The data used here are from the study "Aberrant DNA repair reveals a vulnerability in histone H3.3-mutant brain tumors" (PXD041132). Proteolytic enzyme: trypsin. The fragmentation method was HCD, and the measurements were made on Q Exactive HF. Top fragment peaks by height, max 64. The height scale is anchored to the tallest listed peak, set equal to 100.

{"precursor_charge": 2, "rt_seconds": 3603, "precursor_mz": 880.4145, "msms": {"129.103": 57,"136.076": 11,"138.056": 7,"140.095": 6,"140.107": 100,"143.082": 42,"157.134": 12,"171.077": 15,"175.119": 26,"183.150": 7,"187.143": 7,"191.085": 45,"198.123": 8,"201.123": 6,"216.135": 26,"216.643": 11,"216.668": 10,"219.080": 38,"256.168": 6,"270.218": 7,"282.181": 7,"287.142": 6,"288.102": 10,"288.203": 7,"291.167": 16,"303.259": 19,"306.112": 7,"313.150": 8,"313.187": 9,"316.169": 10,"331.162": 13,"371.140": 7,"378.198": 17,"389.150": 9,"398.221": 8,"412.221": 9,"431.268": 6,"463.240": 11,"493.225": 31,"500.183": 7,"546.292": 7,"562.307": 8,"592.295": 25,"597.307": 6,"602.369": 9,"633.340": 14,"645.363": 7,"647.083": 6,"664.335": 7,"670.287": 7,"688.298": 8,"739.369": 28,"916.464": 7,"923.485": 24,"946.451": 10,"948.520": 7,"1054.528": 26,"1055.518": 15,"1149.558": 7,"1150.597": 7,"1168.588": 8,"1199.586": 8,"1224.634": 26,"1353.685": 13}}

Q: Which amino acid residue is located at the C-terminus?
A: That is glycine (G).

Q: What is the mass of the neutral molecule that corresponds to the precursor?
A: 1758.814 Da. Working: subtract the proton mass 1.00728 from the m/z, then multiply by 2.

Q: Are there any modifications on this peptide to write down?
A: Yes, record propionylation on K9.

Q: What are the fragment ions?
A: a2 (191.085) | b2 (219.080) | b3-H2O (288.102) | y3 (291.167) | b3 (306.112) | internal DSK-H2O (313.150) | internal DSK (331.162) | y4 (378.198) | b4-H2O (389.150) | internal K[Propionyl]FV (431.268) | internal MK[Propionyl]F (463.240) | y5 (493.225) | internal K[Propionyl]FVD (546.292) | internal MK[Propionyl]FV (562.307) | y6 (592.295) | b7-H2O (688.298) | y7 (739.369) | y8 (923.485) | y9 (1054.528) | y11 (1224.634) | y12 (1353.685)

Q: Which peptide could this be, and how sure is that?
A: SMSTEGLMK[Propionyl]FVDSKSG, 90%

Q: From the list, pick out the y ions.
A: y3, y4, y5, y6, y7, y8, y9, y11 and y12.

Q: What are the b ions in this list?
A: b2 and b3.

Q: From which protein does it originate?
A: Citrate synthase, mitochondrial (CS, O75390), residues 451 to 466.

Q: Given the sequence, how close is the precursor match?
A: theoretical_mz=880.4157; error=-1.3 ppm.